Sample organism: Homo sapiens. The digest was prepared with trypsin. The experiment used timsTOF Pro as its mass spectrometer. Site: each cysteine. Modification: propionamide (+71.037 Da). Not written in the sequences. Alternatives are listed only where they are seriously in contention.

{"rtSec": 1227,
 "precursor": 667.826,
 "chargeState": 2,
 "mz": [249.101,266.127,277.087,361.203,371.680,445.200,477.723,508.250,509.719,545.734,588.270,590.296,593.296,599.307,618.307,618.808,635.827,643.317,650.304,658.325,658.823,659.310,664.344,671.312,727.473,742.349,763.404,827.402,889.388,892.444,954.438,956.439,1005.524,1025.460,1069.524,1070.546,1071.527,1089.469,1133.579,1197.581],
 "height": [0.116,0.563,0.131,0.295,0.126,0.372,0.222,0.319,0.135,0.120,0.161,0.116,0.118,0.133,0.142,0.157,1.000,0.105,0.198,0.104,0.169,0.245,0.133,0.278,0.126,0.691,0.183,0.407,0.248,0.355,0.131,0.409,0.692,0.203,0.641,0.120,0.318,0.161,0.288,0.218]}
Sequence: HQIEYAM[Oxidation]EAVK
Confidence: 99%
Other contenders: none
Calculated monoisotopic mass: 1333.6336 Da
Share of listed intensity explained: 80%
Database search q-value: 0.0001
Protein match: Proteasome subunit alpha type-1 (PSMA1, P25786)
Position in protein: 20-30
Precursor neutral mass: 1333.637 Da
Peptide ends: one end was not made by the enzyme
Order not fixed by the main ion series: V10-K11
Marked peaks: y5 at 593.296, y7 at 827.402, y8 at 956.439, y9 at 1069.524, y10 at 1197.581, b2 at 266.127, b4 at 508.250, b5 at 671.312, b6 at 742.349, b6^2 at 371.680, b7 at 889.388, b7^2 at 445.200, b8^2 at 509.719, b9 at 1089.469, y7-64 at 763.404, y8-64 at 892.444, y9-64 at 1005.524, y10-64 at 1133.579, y10-18^2 at 590.296, b2-17 at 249.101, b3-18 at 361.203, b8-64 at 954.438, a5 at 643.317, parent-64^2 at 635.827, parent-18^2 at 658.823, parent-17^2 at 659.310, M[Oxidation]E internal at 277.087